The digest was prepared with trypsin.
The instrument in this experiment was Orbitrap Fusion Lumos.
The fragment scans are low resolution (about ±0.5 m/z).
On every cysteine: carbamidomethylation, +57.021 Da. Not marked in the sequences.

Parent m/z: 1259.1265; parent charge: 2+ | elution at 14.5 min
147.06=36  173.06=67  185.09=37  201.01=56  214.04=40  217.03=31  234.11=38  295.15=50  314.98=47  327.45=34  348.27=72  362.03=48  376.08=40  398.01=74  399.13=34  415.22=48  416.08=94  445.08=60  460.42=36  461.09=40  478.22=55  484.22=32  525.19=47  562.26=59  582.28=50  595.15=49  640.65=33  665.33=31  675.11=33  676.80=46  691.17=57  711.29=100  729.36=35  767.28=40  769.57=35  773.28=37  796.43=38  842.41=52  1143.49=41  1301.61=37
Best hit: TVNTEALMMVFHPQNLETLNSK (0.99)
PTMs: none; Formula: C109H177N29O35S2; Precursor error: -0.7 ppm; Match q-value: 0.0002; Neutral mass: 2516.238 Da; Order not fixed by the main ion series: T1-V2, E5-L7, M8-F11, P13-L16
Peak annotations: 147.06 -> y1, 173.06 -> a2, 201.01 -> b2, 234.11 -> y2, 314.98 -> b3, 348.27 -> y3, 398.01 -> b4-18, 416.08 -> b4, 461.09 -> y4, 562.26 -> y5, 640.65 -> y11^2+, 691.17 -> y6, 711.29 -> b7-18, 729.36 -> b7, 1143.49 -> y10